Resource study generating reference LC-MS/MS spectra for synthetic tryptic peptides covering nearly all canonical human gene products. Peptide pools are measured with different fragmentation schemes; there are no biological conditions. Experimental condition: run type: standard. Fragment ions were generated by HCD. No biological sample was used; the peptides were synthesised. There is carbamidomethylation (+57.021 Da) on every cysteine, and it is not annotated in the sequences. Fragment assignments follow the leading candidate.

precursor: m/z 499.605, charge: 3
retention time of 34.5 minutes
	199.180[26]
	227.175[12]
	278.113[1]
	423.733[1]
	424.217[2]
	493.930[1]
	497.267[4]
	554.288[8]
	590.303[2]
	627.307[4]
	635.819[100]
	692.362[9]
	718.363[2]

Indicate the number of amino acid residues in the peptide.
Residue count: 12.

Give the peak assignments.
199.180 [a2]; 227.175 [b2]; 278.113 [internal YN]; 423.733 [y7 2+]; 424.217 [y10 3+]; 493.930 [precursor-NH3 3+]; 497.267 [y8 2+]; 554.288 [y9 2+]; 590.303 [y5]; 627.307 [y10-NH3 2+]; 635.819 [y10 2+]; 692.362 [y11 2+]; 718.363 [y6]

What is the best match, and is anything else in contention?
LIYNFKQGNFPR, probability 99%